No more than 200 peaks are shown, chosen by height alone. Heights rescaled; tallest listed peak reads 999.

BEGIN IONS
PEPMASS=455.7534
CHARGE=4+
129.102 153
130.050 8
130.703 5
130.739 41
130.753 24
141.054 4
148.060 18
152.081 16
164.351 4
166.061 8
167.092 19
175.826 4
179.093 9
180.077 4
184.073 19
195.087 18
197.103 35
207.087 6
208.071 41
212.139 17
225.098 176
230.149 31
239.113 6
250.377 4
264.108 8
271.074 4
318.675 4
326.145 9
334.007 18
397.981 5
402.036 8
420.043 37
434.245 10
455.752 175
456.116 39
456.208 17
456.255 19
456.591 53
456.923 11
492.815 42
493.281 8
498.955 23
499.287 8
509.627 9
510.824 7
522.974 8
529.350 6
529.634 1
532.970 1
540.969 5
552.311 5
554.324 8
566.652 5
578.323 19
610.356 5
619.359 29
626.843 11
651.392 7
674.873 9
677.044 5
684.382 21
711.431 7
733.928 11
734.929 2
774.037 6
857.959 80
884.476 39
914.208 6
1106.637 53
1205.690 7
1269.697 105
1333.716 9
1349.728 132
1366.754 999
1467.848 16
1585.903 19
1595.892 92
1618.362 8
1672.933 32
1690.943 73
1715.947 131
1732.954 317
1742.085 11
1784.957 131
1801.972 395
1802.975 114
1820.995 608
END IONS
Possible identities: {"SHTKPYVRSKGRKFE": "99%"}
Modified residues: none
Monoisotopic mass: 1818.9853 Da
Cleavages seen: 8 of 14
Organism: Homo sapiens
Precursor neutral mass: 1818.984 Da
Order not fixed by the main ion series: V7-K10, G11-F14
Identified fragments: 1366.754: y11, 1732.954: y14, 225.098: b2, 455.752: precursor++++, 1349.728: y11-NH3, 1269.697: y10, 1595.892: y13, 1106.637: y9, 197.103: a2, 1672.933: b14, 230.149: internal TK, 498.955: y12+++, 578.323: y14+++, 148.060: y1, 212.139: internal TK-H2O, 626.843: y10-NH3++, 674.873: y11-H2O++, 326.145: b3, 130.050: y1-H2O, 499.287: y12+++ M+1, 207.087: b2-H2O, 239.113: internal HT, 318.675: y5++

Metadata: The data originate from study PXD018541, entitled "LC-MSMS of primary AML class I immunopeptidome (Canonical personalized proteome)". Sample species: Homo sapiens. The peptides were measured without protease digestion. The instrument was Q Exactive HF.